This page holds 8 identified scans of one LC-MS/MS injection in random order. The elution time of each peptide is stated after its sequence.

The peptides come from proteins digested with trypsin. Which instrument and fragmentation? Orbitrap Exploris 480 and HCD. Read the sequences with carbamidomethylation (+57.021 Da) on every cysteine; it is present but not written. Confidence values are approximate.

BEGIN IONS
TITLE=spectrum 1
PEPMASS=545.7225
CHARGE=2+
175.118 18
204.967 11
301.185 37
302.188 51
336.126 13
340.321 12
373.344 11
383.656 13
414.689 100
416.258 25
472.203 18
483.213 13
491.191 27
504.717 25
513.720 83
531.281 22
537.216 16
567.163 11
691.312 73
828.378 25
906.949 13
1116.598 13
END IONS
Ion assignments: y1 = 175.118, y4 = 416.258, y5 = 531.281, y6 = 691.312, y7 = 828.378, y7^2 = 414.689, y8^2 = 472.203, b3-CH4SO = 336.126, precursor-CH4SO^2 = 513.720
Suggested sequence: M[Oxidation]DHCDGALR
P(correct): 99%
tR = 11.0 min

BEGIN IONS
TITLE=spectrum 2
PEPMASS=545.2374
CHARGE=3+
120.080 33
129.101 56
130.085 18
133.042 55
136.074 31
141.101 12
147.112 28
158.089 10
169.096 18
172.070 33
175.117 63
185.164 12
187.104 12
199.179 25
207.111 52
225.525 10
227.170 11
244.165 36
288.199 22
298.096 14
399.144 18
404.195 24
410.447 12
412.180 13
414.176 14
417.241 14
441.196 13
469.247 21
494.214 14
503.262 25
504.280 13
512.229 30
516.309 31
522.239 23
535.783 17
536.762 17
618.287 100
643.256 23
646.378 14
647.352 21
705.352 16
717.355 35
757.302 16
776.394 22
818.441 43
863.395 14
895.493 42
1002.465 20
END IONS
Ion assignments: y1 = 147.112, y2 = 244.165, y3 = 404.195, y4 = 503.262, y5 = 618.287, y6 = 717.355, b2 = 298.096, b3 = 399.144, b4 = 512.229, b6 = 757.302, y1-H2O = 129.101, y1-NH3 = 130.085, b4-H2O = 494.214, a1 = 133.042
Suggested sequence: CHTIMNCVDVCPK
P(correct): 99%
tR = 26.5 min

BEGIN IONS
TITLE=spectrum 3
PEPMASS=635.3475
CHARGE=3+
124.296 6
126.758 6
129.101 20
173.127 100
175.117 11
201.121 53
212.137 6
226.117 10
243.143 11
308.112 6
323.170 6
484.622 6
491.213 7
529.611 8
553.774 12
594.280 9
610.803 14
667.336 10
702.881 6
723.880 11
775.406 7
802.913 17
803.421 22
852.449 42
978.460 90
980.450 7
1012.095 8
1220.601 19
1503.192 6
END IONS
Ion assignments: y1 = 175.117, y4 = 491.213, y9 = 978.460, y10^2 = 553.774, y11 = 1220.601, y11^2 = 610.803, y12^2 = 667.336, y13^2 = 723.880, y15^2 = 802.913, y16^2 = 852.449, b2 = 201.121, a2 = 173.127, internal NK = 243.143, y15^2+i = 803.421
Suggested sequence: TVVGTLLNKPGGYISNDR
P(correct): 99%
tR = 35.9 min

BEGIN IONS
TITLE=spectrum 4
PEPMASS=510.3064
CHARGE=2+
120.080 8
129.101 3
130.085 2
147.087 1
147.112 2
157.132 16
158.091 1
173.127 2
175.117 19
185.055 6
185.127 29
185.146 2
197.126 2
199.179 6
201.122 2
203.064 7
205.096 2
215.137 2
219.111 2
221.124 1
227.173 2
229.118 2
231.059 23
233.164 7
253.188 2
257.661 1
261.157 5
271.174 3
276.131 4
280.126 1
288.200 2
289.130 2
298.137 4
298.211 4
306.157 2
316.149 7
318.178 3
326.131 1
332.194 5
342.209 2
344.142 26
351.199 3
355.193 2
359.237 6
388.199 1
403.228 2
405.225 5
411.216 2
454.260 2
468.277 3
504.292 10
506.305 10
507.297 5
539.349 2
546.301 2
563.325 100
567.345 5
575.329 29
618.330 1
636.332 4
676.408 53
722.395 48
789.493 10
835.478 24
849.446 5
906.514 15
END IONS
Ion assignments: y1 = 175.117, y2 = 306.157, y3 = 405.225, y4 = 504.292, y5 = 575.329, y6 = 722.395, y7 = 835.478, y8 = 906.514, b2 = 185.127, b3 = 298.211, y1-NH3 = 158.091, y2-NH3 = 289.130, y3-NH3 = 388.199, a2 = 157.132, internal FAV = 318.178, internal AIF = 332.194, internal AIFA = 403.228, imm F = 120.080
Suggested sequence: IAIFAVVMR
P(correct): 99%
Likely co-fragmented peptide: DDLLGFALR, 2+, precursor 510.28. Ions: b2 = 231.059, y2 = 288.200, b3 = 344.142, y3 = 359.237, y4 = 506.305, y5 = 563.325, y6 = 676.408, y7 = 789.493
tR = 48.8 min

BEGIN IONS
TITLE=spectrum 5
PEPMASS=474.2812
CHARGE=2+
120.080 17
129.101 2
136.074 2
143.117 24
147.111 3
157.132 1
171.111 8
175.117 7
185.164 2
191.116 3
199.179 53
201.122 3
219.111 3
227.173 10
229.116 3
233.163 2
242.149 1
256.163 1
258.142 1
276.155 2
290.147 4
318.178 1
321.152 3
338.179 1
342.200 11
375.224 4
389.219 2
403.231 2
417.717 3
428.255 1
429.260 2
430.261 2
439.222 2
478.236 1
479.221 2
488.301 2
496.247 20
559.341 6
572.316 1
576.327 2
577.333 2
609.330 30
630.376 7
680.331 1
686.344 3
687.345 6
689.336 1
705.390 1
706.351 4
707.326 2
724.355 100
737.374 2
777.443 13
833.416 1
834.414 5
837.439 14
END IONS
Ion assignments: y1 = 147.111, y2 = 276.155, y3 = 375.224, y4 = 488.301, y5 = 559.341, y6 = 630.376, y7 = 777.443, b2 = 171.111, b3 = 318.178, b4 = 389.219, y1-H2O = 129.101, y2-H2O = 258.142, a2 = 143.117, internal AAI = 256.163, internal FAA = 290.147, internal IVE = 342.200, internal FAAI = 403.231, imm F = 120.080
Suggested sequence: AVFAAIVEK
P(correct): 99%
tR = 33.7 min

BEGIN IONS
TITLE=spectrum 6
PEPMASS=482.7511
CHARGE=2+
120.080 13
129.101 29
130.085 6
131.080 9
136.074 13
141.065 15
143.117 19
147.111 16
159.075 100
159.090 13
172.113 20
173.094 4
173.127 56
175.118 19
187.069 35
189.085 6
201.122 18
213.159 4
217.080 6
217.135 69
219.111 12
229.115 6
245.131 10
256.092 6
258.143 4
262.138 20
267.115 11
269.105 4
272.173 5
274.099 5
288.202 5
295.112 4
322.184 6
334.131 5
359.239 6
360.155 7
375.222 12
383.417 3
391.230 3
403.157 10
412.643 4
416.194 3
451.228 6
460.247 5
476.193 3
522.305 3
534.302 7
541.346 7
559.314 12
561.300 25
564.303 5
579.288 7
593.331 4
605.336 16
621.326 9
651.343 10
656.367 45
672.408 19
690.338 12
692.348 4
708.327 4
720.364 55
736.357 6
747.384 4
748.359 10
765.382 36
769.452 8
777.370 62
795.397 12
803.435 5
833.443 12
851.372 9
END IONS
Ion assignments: y1 = 175.118, y2 = 288.202, y4 = 534.302, y5 = 605.336, y6 = 720.364, y7 = 833.443, b2 = 245.131, b3 = 360.155, y6-CH4SO = 656.367, y7-CH4SO = 769.452, a2 = 217.135
Suggested sequence: MLDAVM[Oxidation]IR
P(correct): 99%
Likely co-fragmented peptide: DASEWLDK, 2+, precursor 482.22. Ions: y1 = 147.111, b2 = 187.069, y2 = 262.138, b3 = 274.099, y3 = 375.222, y4 = 561.300, y5 = 690.338, y6 = 777.370
tR = 30.6 min

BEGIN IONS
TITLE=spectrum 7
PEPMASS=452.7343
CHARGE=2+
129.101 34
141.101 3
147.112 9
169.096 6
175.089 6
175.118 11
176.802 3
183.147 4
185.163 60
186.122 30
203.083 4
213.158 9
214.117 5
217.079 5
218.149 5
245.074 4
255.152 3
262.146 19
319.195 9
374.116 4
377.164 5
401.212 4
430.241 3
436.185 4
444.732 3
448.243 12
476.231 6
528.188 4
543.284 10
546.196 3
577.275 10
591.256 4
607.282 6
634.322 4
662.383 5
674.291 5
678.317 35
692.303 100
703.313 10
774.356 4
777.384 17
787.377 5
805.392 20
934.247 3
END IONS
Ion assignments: y1 = 147.112, y2 = 218.149, y3 = 319.195, y4 = 448.243, y5 = 577.275, y6 = 692.303, y7 = 805.392, b2 = 213.158, y1-H2O = 129.101, y6-H2O = 674.291, y7-H2O = 787.377, a2 = 185.163, internal DE-CO = 217.079, internal DE = 245.074, internal DEE = 374.116
Suggested sequence: VIDEETAK
P(correct): 99%
tR = 12.5 min

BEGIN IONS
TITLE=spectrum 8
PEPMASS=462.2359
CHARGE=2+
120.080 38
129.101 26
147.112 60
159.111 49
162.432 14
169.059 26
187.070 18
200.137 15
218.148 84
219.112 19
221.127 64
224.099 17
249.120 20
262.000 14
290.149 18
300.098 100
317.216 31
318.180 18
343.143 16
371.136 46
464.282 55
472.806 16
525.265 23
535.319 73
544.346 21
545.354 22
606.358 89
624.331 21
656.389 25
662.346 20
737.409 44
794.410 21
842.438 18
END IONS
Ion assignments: y1 = 147.112, y2 = 218.148, y3 = 317.216, y4 = 464.282, y5 = 535.319, y6 = 606.358, y8 = 794.410, b2 = 187.070, y1-H2O = 129.101, y2-H2O = 200.137, b2-H2O = 169.059, b3-H2O = 300.098, b4-H2O = 371.136, internal AF = 219.112, internal AAF = 290.149, internal AFV = 318.180, imm F = 120.080
Suggested sequence: EGMAAFVAK
P(correct): 99%
tR = 27.5 min